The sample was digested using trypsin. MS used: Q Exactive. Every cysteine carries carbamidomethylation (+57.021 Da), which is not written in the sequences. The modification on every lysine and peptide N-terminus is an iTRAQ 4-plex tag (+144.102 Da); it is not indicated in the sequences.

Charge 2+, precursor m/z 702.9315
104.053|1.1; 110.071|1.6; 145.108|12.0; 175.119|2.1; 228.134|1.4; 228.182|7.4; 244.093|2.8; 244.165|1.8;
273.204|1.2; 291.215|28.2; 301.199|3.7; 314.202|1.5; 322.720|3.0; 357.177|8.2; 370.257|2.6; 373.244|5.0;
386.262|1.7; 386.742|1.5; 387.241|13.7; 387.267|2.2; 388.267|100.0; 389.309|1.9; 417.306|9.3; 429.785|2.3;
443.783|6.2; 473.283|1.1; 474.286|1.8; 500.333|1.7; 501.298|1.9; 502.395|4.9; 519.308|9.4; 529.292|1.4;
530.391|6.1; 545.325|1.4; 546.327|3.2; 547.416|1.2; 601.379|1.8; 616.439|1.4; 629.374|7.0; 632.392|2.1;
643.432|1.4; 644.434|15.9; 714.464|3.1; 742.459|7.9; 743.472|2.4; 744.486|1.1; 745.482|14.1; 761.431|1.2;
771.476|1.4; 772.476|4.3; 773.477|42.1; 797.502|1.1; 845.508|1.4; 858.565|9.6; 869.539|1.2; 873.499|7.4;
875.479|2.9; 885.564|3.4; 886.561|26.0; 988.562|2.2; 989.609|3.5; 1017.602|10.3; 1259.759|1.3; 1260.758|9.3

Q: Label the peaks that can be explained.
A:
  291.22 y1 +K
  388.27 y2 +P
  519.31 y3 +M
  632.39 y4 +L
  761.43 y5 +E
  875.48 y6 +N
  988.56 y7 +I
  417.31 b1 +K
  530.39 b2 +I
  644.43 b3 +N
  773.48 b4 +E
  387.24 b4(2+)
  886.56 b5 +L
  443.78 b5(2+)
  1017.60 b6 +M
  273.20 y1-H2O
  370.26 y2-H2O
  501.30 y3-H2O
  869.54 b5-NH3
  389.31 a1
  502.40 a2
  616.44 a3
  745.48 a4
  858.57 a5
  989.61 a6
  228.13 int(IN)
  244.09 int(NE)
  357.18 int(INE)
  104.05 immonium M
  145.11 tag ion

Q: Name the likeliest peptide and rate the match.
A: KINELMPK
Confidence: very high

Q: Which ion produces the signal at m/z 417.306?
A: The m/z 417.306 peak is b1, meaning the first residue (K), charge 1+.

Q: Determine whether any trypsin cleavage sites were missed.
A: 1 missed, following K1.

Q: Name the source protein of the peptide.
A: Mesencephalic astrocyte-derived neurotrophic factor (Manf, Q9CXI5), residues 160 to 167.

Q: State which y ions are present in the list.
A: y1, y2, y3, y4, y5, y6 and y7.